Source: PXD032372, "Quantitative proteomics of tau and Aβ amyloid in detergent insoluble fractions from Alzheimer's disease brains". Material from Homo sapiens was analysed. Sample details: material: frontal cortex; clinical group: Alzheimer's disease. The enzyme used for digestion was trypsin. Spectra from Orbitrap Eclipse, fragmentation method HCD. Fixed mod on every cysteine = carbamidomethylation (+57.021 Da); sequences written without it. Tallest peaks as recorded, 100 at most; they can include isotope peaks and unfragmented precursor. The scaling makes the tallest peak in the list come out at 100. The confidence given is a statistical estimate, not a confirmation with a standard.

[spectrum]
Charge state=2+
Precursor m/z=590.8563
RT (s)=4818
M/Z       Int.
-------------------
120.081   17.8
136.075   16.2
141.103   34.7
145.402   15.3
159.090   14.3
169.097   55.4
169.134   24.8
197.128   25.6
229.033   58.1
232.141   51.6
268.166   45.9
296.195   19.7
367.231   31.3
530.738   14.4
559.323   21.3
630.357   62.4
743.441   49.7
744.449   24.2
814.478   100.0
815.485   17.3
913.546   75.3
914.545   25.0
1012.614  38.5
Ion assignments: 232.141 is y2; 559.323 is y5; 630.357 is y6; 743.441 is y7; 814.478 is y8; 913.546 is y9; 1012.614 is y10; 169.097 is b2; 268.166 is b3; 367.231 is b4; 141.103 is a2; 169.134 is internal PV-28; 197.128 is internal PV; 296.195 is internal PVV; 744.449 is y7+i; 815.485 is y8+i; 914.545 is y9+i
Top candidate: APVVAIAVLDGR (99%)
Modifications: none
Elemental formula: C53H93N15O15
Precursor mass error: +0.4 ppm
Matched intensity: 84%
Bonds covered: 7 of 11
Species: Homo sapiens
Observed mass: 1179.698 Da
Order not fixed by the main ion series: A1-P2, V8-D10, G11-R12